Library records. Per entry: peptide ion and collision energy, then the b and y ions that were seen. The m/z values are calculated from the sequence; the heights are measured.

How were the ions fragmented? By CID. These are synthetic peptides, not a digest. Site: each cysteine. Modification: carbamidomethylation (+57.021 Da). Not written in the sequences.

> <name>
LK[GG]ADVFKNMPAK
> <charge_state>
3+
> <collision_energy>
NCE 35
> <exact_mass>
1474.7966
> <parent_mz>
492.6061
M/Z;intensity;assignment
147.1128;5;y1
214.1368;2;b3++
218.1499;2;y2
271.6503;1;b4++
315.2027;8;y3
344.6942;8;y6++
356.2292;14;b2
394.7187;2;b6++
418.2284;11;y7++
427.2664;4;b3
446.2432;7;y4
458.7662;8;b7++
467.7626;88;y8++
515.7877;3;b8++
525.2761;4;y9++
542.2933;24;b4
560.2861;46;y5
560.7946;100;y10++
581.3079;9;b9++
629.8343;6;b10++
641.3617;11;b5
665.3528;7;b11++
681.8635;75;y11++
688.3810;19;y6
788.4301;11;b6
835.4495;3;y7
1161.6085;2;b9

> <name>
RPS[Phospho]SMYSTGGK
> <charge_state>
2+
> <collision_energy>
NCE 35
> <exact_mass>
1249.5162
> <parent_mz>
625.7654
M/Z;intensity;assignment
204.1343;1;y2
254.1611;96;b2
261.1557;4;y3
362.2034;7;y4
415.6893;2;y8++
449.2354;13;y5
495.6912;3;b8++
508.1915;2;b4
524.2019;2;b9++
547.7148;5;y10++
552.7126;4;b10++
612.2988;12;y6
639.2320;1;b5
743.3392;5;y7
802.2953;8;b6
830.3713;27;y8
889.3274;2;b7
997.3696;100;y9
1094.4224;2;y10
1104.4180;5;b10

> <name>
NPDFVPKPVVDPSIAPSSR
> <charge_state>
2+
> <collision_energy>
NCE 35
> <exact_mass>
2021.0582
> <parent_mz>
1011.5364
M/Z;intensity;assignment
446.2358;3;y4
474.1983;4;b4
517.2729;2;y5
573.2667;7;b5
612.8328;2;y12++
725.4066;9;y14++
774.9409;3;y15++
798.4145;1;b7
814.4418;100;y8
848.4750;13;y16++
895.4672;2;b8
905.9885;13;y17++
929.4687;4;y9
954.5149;2;y18++
994.5356;3;b9
1028.5371;2;y10
1208.6310;52;b11
1224.6583;21;y12
1352.7533;2;y13
1449.8060;39;y14
1505.7998;1;b14
1548.8744;2;y15
1576.8369;1;b15

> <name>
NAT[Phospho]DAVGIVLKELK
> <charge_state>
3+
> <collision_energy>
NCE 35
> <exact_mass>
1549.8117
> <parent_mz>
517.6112
M/Z;intensity;assignment
186.0873;23;b2
260.1969;50;y2
315.7129;3;y5++
365.2471;15;y6++
367.1013;18;b3
389.2395;7;y3
421.7891;12;y7++
450.2999;52;y8++
482.1283;20;b4
499.8340;100;y9++
535.3526;58;y10++
553.1654;10;b5
592.8661;52;y11++
630.4185;7;y5
646.3183;40;b12++
652.2338;5;b6
683.3731;90;y12++
702.8604;3;b13++
709.2552;13;b7
718.8917;37;y13++
729.4869;12;y6
822.3394;7;b8
899.5924;3;y8
921.4077;2;b9
1034.4918;3;b10

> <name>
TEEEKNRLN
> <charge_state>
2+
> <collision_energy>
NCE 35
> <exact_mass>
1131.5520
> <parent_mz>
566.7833
M/Z;intensity;assignment
231.0975;38;b2
258.6481;8;y4++
360.1401;12;b3
387.2169;8;y6++
402.2459;25;y3
444.2145;58;b7++
451.7382;54;y7++
489.1827;75;b4
500.7565;100;b8++
516.2889;71;y4
617.2777;8;b5
644.3839;50;y5
731.3206;12;b6
773.4265;42;y6
887.4218;12;b7
902.4690;50;y7
1000.5058;25;b8